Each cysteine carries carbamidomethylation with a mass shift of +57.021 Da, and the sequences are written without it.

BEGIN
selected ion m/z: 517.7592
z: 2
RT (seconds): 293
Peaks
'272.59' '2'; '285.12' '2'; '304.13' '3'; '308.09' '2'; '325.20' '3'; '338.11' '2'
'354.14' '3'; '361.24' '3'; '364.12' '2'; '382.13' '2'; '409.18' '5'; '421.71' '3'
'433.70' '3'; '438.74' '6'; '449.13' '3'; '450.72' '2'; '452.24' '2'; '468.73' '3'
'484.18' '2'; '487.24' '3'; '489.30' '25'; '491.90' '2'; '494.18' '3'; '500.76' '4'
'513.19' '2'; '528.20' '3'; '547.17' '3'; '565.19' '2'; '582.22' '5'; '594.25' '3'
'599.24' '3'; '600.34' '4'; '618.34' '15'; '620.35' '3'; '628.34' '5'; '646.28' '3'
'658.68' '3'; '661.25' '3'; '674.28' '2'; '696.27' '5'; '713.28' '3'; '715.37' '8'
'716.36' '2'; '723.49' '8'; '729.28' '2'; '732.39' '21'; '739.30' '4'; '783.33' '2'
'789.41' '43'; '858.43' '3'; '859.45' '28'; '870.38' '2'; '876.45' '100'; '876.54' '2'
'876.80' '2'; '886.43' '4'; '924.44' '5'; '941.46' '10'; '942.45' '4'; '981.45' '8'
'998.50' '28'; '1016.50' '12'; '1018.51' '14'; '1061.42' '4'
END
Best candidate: GTSGNEQTIK [near certain, 99%]
Explained intensity: 48% | Backbone bonds with an ion: 6 of 9 | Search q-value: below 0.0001 | Protein: DUF4249 domain-containing protein (SAMN05444388_103134, A0A1M5KLZ8) | Location: 54-63 | Order taken from the database: G1-T2, T8-K10
Fragment matches: 361.24 [y3]; 489.30 [y4]; 618.34 [y5]; 732.39 [y6]; 789.41 [y7]; 876.45 [y8]; 674.28 [b7]; 600.34 [y5-H2O]; 715.37 [y6-NH3]; 858.43 [y8-H2O]; 285.12 [b4-H2O]; 528.20 [b6-H2O]

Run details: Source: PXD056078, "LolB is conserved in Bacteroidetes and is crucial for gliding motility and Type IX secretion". Sample species: Flavobacterium johnsoniae. Digestion enzyme: trypsin. The instrument in this experiment was timsTOF Pro.